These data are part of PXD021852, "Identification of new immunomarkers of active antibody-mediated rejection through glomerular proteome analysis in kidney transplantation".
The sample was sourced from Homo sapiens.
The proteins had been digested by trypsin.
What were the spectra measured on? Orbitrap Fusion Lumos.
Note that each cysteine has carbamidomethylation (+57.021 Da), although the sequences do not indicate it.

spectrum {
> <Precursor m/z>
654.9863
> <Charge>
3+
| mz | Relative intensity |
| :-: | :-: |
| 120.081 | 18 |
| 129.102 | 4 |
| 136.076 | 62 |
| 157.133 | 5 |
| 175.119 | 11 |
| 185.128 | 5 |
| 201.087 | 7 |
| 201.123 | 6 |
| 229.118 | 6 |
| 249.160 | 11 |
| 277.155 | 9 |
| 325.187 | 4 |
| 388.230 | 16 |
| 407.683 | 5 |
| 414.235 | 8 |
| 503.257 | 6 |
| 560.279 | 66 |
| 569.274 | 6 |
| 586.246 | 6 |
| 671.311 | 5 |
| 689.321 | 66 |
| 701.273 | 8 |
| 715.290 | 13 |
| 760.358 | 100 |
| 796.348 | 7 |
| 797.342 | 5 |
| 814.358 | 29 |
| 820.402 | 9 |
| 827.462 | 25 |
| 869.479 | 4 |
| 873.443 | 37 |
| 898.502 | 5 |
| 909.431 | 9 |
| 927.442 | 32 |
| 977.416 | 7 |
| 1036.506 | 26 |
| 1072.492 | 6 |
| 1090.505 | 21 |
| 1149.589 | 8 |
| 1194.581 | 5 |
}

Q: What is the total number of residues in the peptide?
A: 18 residues long.

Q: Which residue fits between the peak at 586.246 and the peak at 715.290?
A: Difference 129.044, in line with glutamate (E) (residue mass 129.043).

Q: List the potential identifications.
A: IN(+0.98)GDGQEVLYLAEGDNVR - fairly high, 95%

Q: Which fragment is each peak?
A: 136.08 Y immonium; 157.13 internal-LA-CO; 175.12 y(1)+; 185.13 internal-LA; 201.09 internal-AE; 201.12 a(2)+; 229.12 b(2)+; 249.16 internal-LY-CO; 277.16 internal-LY; 388.23 y(3)+; 503.26 y(4)+; 560.28 y(5)+; 586.25 b(6)+; 671.31 y(6)-H2O+; 689.32 y(6)+; 715.29 b(7)+; 760.36 y(7)+; 796.35 b(8)-H2O+; 814.36 b(8)+; 873.44 y(8)+; 909.43 b(9)-H2O+; 927.44 b(9)+; 1036.51 y(9)+; 1072.49 b(10)-H2O+; 1090.51 b(10)+; 1149.59 y(10)+

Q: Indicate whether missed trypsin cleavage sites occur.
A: Count: 0.

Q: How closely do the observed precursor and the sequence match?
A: The error is +2.0 ppm relative to the theoretical m/z of 654.9850.

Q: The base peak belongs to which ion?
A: At m/z 760.358 the ion is y(7)+, which denotes the last 7 residues (AEGDNVR), charge 1+.

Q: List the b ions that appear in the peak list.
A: b2, b6, b7, b8, b9 and b10.